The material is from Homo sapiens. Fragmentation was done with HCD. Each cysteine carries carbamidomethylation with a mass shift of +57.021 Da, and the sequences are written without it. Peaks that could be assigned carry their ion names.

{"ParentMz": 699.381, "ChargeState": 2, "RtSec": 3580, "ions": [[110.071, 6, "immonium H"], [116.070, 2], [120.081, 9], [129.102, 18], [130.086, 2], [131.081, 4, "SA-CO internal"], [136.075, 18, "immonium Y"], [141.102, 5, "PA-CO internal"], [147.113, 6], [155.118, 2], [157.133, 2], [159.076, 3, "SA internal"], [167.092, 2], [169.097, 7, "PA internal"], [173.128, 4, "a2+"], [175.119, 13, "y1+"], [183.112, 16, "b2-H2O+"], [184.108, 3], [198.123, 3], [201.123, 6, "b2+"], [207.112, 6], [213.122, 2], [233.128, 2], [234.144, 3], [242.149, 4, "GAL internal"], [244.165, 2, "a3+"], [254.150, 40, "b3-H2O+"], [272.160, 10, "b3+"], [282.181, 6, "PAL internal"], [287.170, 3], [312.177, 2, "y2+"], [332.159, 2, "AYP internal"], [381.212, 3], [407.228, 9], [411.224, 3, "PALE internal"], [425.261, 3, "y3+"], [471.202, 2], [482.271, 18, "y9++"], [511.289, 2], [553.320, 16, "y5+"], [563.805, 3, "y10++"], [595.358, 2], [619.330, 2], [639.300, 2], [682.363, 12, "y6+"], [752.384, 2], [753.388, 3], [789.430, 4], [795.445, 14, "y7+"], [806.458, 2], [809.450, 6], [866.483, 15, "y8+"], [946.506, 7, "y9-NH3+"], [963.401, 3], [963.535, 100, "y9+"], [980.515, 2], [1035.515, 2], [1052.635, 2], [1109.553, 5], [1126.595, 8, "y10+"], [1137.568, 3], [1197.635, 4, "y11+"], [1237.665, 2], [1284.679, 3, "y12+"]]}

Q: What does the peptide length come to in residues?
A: Length: 13 residues.

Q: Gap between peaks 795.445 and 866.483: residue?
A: The residue mass of alanine (A) is 71.037, which matches the gap of 71.038.

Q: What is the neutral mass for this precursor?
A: Applying (m/z − 1.00728) × 2 yields 1396.747 Da.

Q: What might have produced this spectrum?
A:
* LSAYPALEGALHR (prob. 99%)

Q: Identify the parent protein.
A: T-cell surface glycoprotein CD5 (CD5, P06127), residues 462 to 474.

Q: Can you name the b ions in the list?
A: b2 and b3.